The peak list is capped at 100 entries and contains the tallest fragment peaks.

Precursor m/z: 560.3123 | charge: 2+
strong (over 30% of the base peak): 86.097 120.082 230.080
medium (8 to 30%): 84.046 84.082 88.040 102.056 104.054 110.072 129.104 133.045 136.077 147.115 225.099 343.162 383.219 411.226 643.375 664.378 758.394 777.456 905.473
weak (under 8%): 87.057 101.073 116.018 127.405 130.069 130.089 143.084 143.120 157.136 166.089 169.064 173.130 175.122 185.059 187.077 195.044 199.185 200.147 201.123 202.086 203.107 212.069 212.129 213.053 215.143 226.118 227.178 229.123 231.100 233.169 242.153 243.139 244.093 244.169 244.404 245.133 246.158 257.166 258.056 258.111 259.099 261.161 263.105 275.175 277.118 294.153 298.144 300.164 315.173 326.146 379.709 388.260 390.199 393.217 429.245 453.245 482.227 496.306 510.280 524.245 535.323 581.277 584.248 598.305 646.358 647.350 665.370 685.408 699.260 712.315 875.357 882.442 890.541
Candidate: DNLIEFLQK (99%)
Modifications: none
Formula: C51H82N12O16
Calculated mass: 1118.5972 Da
Error: +11.5 ppm
Explained intensity: 50%
Source protein: Origin recognition complex subunit 3 (ORC3, Q9UBD5)
Protein's organism: Homo sapiens
Termini: one end was not made by the enzyme
Order taken from the database: D1-N2
Assigned peaks: 147.115 = y(1), 275.175 = y(2), 388.260 = y(3), 535.323 = y(4), 664.378 = y(5), 777.456 = y(6), 890.541 = y(7), 230.080 = b(2), 343.162 = b(3), 129.104 = y(1)-H2O, 130.089 = y(1)-NH3, 257.166 = y(2)-H2O, 646.358 = y(5)-H2O, 647.350 = y(5)-NH3, 212.069 = b(2)-H2O, 213.053 = b(2)-NH3, 88.040 = a(1), 202.086 = a(2), 315.173 = a(3), 84.046 = imm E-H2O, 84.082 = imm K-NH3, 86.097 = imm L/I, 87.057 = imm N, 101.073 = imm Q, 102.056 = imm E, 120.082 = imm F

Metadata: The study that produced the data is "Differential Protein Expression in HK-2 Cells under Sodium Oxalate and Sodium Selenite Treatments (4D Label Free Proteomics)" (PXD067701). Organism: Homo sapiens. The sample: strain: HK-2; material: cells; treatment: sodium oxalate. Protease for the digest: trypsin. The measurements used Q Exactive as the mass spectrometer and HCD for fragmentation.